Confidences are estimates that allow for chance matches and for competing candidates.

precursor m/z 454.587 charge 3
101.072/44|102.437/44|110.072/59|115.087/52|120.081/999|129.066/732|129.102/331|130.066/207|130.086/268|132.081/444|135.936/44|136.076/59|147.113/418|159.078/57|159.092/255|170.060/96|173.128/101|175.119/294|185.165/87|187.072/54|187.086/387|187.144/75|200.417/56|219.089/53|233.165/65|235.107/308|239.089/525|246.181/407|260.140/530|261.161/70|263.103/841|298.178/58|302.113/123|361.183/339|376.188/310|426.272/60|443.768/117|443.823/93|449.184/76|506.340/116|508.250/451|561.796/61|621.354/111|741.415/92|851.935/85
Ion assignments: {"175.119": "y1+", "361.183": "y3+", "508.250": "y4+", "426.272": "b4+", "741.415": "b7+", "298.178": "internal PSL", "376.188": "internal DIF", "120.081": "imm(F)"}
Proposed peptide: KPSLLSDIFGER
Reliability: strong, 90%
Theoretical neutral mass: 1360.7351 Da | Matched intensity: 26% | Bonds covered: 5 of 11 | Protein match: ABC transporter, ATP-binding protein (FUT82_04210, A0A0B7GYK8) | Precursor neutral mass: 1360.739 Da

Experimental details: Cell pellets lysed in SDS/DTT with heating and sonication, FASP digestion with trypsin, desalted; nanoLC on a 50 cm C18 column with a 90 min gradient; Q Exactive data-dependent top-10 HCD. Sample details: material: cell pellet. Proteins were proteolysed with trypsin. Data were collected on Q Exactive.